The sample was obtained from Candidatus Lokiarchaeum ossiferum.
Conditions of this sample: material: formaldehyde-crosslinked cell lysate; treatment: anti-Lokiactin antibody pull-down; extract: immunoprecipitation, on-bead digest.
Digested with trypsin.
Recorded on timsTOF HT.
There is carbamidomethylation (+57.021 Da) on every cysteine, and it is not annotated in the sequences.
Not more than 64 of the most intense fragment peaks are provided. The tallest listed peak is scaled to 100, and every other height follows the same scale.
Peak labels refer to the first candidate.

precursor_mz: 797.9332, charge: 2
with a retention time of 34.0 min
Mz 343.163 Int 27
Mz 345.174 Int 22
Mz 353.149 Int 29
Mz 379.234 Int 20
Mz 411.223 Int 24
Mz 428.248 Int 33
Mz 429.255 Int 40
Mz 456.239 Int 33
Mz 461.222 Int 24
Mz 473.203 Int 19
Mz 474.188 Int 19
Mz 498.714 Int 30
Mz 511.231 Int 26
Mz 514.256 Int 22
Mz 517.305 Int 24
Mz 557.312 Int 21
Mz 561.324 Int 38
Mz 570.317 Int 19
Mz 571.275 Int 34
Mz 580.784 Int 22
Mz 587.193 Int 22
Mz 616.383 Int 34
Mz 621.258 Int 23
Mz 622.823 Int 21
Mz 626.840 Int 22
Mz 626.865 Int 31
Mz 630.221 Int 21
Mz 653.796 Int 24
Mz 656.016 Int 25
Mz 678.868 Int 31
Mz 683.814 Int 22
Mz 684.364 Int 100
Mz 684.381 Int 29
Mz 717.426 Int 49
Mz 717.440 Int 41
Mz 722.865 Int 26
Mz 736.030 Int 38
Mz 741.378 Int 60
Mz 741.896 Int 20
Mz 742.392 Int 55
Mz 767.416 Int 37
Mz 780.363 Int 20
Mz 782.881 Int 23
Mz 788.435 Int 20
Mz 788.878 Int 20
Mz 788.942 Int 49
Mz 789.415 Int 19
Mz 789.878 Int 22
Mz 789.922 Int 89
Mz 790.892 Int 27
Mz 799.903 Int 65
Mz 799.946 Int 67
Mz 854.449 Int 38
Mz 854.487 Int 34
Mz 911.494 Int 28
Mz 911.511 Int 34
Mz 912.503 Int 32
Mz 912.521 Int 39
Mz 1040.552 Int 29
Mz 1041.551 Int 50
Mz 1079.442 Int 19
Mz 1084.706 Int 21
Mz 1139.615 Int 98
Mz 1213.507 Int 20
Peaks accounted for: b6 (684.36), y10 (1139.62), b7 (741.38), y6 (717.43), y5 (616.38), y7 (854.49), y8 (911.51), a4 (428.25), b4 (456.24), y11++ (626.87), y9 (1040.55), b3 (343.16), y4 (517.31), p-NH3++ (789.42), y10++ (570.32)
Ranked matches:
1. INDIVEGHTVQITR (firm, 99%)
Precursor mass error: +2.7 ppm
Share of listed intensity explained: 29%
Protein: Replication factor A (NEF87_002666, A0ABY6HUW6)
Residues: 248-261
Stretches of unproven order: I1-D3, Q11-R14